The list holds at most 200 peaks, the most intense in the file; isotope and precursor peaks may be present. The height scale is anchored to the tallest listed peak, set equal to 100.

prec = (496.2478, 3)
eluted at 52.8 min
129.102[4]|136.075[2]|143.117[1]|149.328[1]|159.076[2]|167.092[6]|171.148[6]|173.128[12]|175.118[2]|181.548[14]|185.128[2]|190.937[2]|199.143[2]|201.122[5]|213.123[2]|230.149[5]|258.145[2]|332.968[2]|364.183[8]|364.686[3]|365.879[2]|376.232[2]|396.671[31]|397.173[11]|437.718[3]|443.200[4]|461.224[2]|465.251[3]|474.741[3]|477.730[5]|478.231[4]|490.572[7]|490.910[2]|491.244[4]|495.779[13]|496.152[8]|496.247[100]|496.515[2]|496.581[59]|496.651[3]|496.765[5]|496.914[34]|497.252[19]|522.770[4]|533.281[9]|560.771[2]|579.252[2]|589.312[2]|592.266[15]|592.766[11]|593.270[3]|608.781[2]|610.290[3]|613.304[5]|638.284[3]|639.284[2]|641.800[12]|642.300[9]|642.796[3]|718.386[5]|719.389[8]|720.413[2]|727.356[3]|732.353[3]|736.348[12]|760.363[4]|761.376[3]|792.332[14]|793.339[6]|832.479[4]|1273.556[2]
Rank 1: RGNDVAFH(cam)FNPR - low
Neutral mass: 1485.722 Da
Fragment ions: {"175.118": "y1", "533.281": "y4", "727.356": "y5", "364.183": "y5^2", "437.718": "y6^2", "522.770": "y8^2", "443.200": "b4", "613.304": "b6", "760.363": "b7", "477.730": "b8^2", "490.572": "prec-17^3", "496.247": "prec^3", "364.686": "y5^2 M+1", "478.231": "b8^2 M+1", "490.910": "prec-17^3 M+1", "491.244": "prec-17^3 M+2", "496.581": "prec^3 M+1", "496.914": "prec^3 M+2", "497.252": "prec^3 M+3"}

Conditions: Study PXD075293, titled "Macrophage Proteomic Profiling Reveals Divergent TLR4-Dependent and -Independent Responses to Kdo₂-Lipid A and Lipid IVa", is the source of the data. This sample is of Mus musculus origin. Sample conditions: strain: immortalized bone-marrow-derived macrophages (iBMDM); material: cells; genotype: AOAH knockout; treatment: Pam3CSK4 priming then transfected Kdo2-lipid A (double stimulation); time: 6 h priming then 24 h transfection. The protease used was trypsin. Instrument used: LTQ Orbitrap Elite. Fragmentation used: HCD.